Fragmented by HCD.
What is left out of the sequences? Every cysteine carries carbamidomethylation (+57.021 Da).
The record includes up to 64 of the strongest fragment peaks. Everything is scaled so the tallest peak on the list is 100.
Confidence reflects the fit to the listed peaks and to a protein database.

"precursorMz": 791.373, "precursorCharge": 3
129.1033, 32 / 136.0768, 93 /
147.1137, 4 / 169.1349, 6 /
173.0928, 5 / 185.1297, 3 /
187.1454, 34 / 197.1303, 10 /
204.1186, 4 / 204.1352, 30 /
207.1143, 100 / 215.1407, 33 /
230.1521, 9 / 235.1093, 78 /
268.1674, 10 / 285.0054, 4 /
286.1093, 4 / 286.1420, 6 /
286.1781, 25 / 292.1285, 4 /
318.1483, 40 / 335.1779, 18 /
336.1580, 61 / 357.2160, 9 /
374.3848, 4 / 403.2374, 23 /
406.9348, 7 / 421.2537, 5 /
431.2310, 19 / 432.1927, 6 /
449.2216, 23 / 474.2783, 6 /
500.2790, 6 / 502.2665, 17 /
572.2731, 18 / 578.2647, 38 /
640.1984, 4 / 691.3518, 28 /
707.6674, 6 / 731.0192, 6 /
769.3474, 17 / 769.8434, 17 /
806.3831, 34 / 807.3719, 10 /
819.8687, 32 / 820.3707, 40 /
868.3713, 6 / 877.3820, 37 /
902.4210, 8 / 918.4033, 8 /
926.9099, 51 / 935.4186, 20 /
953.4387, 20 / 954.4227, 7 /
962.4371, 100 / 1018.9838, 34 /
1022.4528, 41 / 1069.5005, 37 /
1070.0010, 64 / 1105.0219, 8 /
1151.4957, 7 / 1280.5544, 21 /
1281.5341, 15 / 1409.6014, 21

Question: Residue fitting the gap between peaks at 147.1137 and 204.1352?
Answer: The gap amounts to 57.0215; the matching residue is glycine (G) at residue mass 57.0215.

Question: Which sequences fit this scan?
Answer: YATLAVDTKEEESEDIENMGK (secure, 99%)

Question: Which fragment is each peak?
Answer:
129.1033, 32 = y_1-H2O / 136.0768, 93 = imm. Y /
147.1137, 4 = y_1 / 169.1349, 6 = unassigned /
173.0928, 5 = internal AT / 185.1297, 3 = internal LA /
187.1454, 34 = internal TL-CO / 197.1303, 10 = internal TL-H2O /
204.1186, 4 = unassigned / 204.1352, 30 = y_2 /
207.1143, 100 = a_2 / 215.1407, 33 = internal TL /
230.1521, 9 = internal TK / 235.1093, 78 = b_2 /
268.1674, 10 = internal ATL-H2O / 285.0054, 4 = unassigned /
286.1093, 4 = unassigned / 286.1420, 6 = internal AVD /
286.1781, 25 = internal ATL / 292.1285, 4 = unassigned /
318.1483, 40 = b_3-H2O / 335.1779, 18 = y_3 /
336.1580, 61 = b_3 / 357.2160, 9 = internal ATLA /
374.3848, 4 = unassigned / 403.2374, 23 = unassigned /
406.9348, 7 = unassigned / 421.2537, 5 = unassigned /
431.2310, 19 = b_4-H2O / 432.1927, 6 = y_4-NH3 /
449.2216, 23 = y_4 / 474.2783, 6 = unassigned /
500.2790, 6 = unassigned / 502.2665, 17 = b_5-H2O /
572.2731, 18 = unassigned / 578.2647, 38 = y_5 /
640.1984, 4 = unassigned / 691.3518, 28 = y_6 /
707.6674, 6 = unassigned / 731.0192, 6 = unassigned /
769.3474, 17 = y_13^2 / 769.8434, 17 = y_13^2+i /
806.3831, 34 = y_7 / 807.3719, 10 = unassigned /
819.8687, 32 = y_14^2 / 820.3707, 40 = y_14^2+i /
868.3713, 6 = y_15-H2O^2 / 877.3820, 37 = y_15^2 /
902.4210, 8 = unassigned / 918.4033, 8 = y_8-NH3 /
926.9099, 51 = y_16^2 / 935.4186, 20 = y_8 /
953.4387, 20 = b_17-H2O^2 / 954.4227, 7 = unassigned /
962.4371, 100 = b_17^2 / 1018.9838, 34 = y_18^2 /
1022.4528, 41 = y_9 / 1069.5005, 37 = y_19^2 /
1070.0010, 64 = y_19^2+i / 1105.0219, 8 = y_20^2 /
1151.4957, 7 = y_10 / 1280.5544, 21 = y_11 /
1281.5341, 15 = unassigned / 1409.6014, 21 = unassigned

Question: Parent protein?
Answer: Delayed-rectifier potassium channel regulatory subunit KCNS3 (KCNS3, Q9BQ31), residues 267 to 287.

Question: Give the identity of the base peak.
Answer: The peak at m/z 962.4371 comes from b_17^2, that is, the first 17 residues (YATLAVDTKEEESEDIE), charge 2+.

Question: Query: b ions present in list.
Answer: b2, b3 and b17.

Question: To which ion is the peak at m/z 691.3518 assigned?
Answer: For m/z 691.3518, the assignment is y_6: the last 6 residues (IENMGK), charge 1+.